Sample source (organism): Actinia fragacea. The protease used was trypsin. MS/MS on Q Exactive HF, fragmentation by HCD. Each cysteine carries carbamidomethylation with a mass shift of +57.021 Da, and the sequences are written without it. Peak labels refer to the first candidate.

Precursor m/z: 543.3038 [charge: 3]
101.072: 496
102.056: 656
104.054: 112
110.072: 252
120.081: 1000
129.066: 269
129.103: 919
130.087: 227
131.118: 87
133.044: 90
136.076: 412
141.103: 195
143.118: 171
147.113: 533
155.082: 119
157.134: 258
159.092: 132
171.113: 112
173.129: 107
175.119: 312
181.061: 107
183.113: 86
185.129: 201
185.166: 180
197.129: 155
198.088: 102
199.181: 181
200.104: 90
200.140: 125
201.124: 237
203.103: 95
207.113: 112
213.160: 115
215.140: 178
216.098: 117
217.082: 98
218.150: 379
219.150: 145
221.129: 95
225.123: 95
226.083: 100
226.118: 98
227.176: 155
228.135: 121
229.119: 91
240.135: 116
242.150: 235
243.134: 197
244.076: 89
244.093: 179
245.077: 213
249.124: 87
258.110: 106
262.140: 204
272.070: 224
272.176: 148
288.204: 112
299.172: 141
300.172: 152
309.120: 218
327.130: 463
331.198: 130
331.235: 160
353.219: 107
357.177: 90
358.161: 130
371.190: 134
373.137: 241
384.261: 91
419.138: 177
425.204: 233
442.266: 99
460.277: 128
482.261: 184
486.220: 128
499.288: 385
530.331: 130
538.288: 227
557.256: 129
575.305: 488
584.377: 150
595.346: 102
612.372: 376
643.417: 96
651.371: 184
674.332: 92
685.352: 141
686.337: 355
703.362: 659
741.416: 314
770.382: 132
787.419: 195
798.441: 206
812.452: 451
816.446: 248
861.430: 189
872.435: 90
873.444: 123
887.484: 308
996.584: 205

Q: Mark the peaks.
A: 147.113 [y1] | 218.150 [y2] | 331.235 [y3] | 460.277 [y4] | 575.305 [y5] | 703.362 [y6] | 816.446 [y7] | 887.484 [y8] | 499.288 [b4] | 612.372 [b5] | 741.416 [b6] | 812.452 [b7] | 129.103 [y1-H2O] | 130.087 [y1-NH3] | 200.140 [y2-H2O] | 201.124 [y2-NH3] | 442.266 [y4-H2O] | 685.352 [y6-H2O] | 686.337 [y6-NH3] | 798.441 [y7-H2O] | 353.219 [b3-H2O] | 482.261 [b4-NH3] | 595.346 [b5-NH3] | 584.377 [a5] | 357.177 [internal LQD] | 358.161 [internal DEI] | 371.190 [internal LEQ] | 373.137 [internal QDE] | 486.220 [internal LQDE] | 101.072 [imm. Q] | 102.056 [imm. E]

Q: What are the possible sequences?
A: KLEQIEALQDEIAK
Posterior probability: 0.99

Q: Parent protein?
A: Nesprin-1-like (LOC116308019, A0A6P8J3K3, Actinia tenebrosa), residues 7718 to 7731.

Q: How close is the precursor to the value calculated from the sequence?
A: The theoretical m/z is 543.3016, which gives an error of +4.1 ppm.

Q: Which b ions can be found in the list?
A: b4, b5, b6 and b7.

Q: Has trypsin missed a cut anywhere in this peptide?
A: The chain stayed uncut after K1, which makes 1.